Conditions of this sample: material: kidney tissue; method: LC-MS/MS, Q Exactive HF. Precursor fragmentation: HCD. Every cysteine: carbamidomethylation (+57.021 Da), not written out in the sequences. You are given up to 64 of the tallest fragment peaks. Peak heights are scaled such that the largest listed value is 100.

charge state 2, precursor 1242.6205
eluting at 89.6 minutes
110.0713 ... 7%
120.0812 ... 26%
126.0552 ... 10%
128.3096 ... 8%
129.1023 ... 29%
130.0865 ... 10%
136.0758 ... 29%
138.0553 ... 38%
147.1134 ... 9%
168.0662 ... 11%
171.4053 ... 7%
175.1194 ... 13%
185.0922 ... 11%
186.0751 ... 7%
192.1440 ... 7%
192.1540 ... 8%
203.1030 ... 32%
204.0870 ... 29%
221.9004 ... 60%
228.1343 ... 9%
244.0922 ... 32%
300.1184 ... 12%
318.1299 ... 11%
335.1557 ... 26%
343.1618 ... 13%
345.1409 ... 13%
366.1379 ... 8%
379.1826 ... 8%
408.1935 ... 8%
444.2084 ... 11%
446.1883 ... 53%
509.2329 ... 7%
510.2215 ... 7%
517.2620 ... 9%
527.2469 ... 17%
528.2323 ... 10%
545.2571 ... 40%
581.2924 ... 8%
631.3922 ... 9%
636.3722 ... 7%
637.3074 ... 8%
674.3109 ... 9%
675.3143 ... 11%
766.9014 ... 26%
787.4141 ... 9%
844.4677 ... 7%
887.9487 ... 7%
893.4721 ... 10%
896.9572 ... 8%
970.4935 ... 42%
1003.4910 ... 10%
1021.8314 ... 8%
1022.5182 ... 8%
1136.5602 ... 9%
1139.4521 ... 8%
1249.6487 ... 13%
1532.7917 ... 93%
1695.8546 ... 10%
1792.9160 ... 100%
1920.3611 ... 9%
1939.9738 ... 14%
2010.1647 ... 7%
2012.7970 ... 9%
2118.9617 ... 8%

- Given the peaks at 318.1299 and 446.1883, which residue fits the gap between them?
  The step is 128.0584; glutamine (Q) has residue mass 128.0586 and matches it.

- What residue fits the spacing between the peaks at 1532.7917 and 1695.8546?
  Spacing 163.0629 -> tyrosine (Y), residue mass 163.0633.

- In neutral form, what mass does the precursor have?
  Multiplying (m/z − 1.00728) by 2 gives a neutral mass of 2483.226 Da.

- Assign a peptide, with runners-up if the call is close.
  * TTDQVFPYPSVLNEEQTQFLK (very high)

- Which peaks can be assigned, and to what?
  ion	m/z
imm(F)	120.0812
y1-H2O	129.1023
y1-NH3	130.0865
imm(Y)	136.0758
y1	147.1134
b2-H2O	185.0922
b2	203.1030
internal QV	228.1343
internal DQ	244.0922
b3-H2O	300.1184
b3	318.1299
internal DQV	343.1618
internal TDQ	345.1409
internal FPY	408.1935
internal TDQV	444.2084
b4	446.1883
a5	517.2620
b5-H2O	527.2469
b5-NH3	528.2323
b5	545.2571
y5	636.3722
b6-H2O	674.3109
y13^2	766.9014
y15-H2O^2	887.9487
y7	893.4721
y15^2	896.9572
y16^2	970.4935
y8	1022.5182
y9	1136.5602
y10	1249.6487
y13	1532.7917
y14	1695.8546
y15	1792.9160
y16	1939.9738

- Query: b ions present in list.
  b2, b3, b4 and b5.

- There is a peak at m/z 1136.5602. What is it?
  m/z 1136.5602 is identified as y9, representing the last 9 residues (NEEQTQFLK), charge 1+.